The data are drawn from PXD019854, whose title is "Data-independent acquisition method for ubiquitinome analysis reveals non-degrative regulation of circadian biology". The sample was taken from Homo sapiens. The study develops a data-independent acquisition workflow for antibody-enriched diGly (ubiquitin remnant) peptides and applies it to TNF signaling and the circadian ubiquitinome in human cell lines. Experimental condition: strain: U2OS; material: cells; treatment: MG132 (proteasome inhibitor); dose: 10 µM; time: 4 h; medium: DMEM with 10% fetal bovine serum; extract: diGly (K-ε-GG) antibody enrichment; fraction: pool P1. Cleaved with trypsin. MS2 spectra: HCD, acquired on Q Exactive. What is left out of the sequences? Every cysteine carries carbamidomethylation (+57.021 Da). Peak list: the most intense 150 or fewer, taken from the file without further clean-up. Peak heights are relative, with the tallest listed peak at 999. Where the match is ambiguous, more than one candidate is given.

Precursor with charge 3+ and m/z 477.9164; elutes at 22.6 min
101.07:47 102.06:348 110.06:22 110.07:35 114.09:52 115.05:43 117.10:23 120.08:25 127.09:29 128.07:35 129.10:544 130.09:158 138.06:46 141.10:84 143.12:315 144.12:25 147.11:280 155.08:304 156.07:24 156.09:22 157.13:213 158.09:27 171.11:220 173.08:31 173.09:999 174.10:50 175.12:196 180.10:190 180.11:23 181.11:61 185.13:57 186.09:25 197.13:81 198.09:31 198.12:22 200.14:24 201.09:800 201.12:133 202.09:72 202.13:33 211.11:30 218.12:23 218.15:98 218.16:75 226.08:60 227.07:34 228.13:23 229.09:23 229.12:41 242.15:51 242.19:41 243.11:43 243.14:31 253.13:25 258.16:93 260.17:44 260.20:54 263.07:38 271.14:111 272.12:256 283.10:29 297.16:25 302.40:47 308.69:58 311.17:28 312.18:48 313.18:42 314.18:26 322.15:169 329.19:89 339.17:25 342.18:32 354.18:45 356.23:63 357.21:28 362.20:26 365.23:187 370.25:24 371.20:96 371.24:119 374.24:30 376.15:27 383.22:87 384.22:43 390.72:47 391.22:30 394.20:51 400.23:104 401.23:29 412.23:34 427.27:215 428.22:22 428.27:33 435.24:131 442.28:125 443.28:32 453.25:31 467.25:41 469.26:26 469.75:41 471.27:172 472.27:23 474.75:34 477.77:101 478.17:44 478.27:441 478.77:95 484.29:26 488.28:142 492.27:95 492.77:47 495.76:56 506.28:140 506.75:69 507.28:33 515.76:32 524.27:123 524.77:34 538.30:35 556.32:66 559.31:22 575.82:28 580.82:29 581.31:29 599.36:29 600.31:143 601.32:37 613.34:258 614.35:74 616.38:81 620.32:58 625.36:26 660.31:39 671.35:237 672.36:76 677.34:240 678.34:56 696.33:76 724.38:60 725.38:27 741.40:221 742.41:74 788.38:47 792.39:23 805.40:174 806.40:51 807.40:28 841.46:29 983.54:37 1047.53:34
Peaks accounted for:
m/z 175.12: y1 +R
m/z 322.15: y2 +M[Oxidation]
m/z 435.24: y3 +I
m/z 218.12: y3^2
m/z 506.28: y4 +A
m/z 620.32: y5 +N
m/z 677.34: y6 +G
m/z 805.40: y7 +Q
m/z 1047.53: y8 +K[GG]
m/z 524.27: y8^2
m/z 580.82: y9^2 +L
m/z 201.09: b2 +AE
m/z 272.12: b3 +A
m/z 158.09: y1-17
m/z 258.16: y2-64
m/z 371.24: y3-64
m/z 442.28: y4-64
m/z 556.32: y5-64
m/z 613.34: y6-64
m/z 660.31: y6-17
m/z 741.40: y7-64
m/z 788.38: y7-17
m/z 983.54: y8-64
m/z 492.27: y8-64^2
m/z 515.76: y8-17^2
m/z 173.09: a2
m/z 243.11: int. GNA
m/z 427.27: int. ALK[GG]
m/z 428.22: int. K[GG]QG
m/z 484.29: int. LK[GG]Q
m/z 101.07: imm. Q
m/z 102.06: imm. E
m/z 174.10: a2 13C
m/z 202.09: b2 13C
m/z 428.27: int. ALK[GG] 13C
m/z 443.28: y4-64 13C
m/z 492.77: y8-64^2 13C
m/z 507.28: y4 13C
m/z 524.77: y8^2 13C
m/z 614.35: y6-64 13C
m/z 678.34: y6 13C
m/z 742.41: y7-64 13C
m/z 806.40: y7 13C
Candidate peptides:
* AEALK[GG]QGNAIM[Oxidation]R - near certain, 99%
Modifications: a diglycine remnant of ubiquitin on K5 and oxidation on M11
Elemental formula: C58H102N20O20S
Calculated mass: 1430.7300 Da
Mass error: -1.8 ppm
Matched intensity: 43%
Protein: Nuclear pore complex protein Nup107 (NUP107, P57740)
Organism: Homo sapiens
Residues whose order the peaks leave open: A1-E2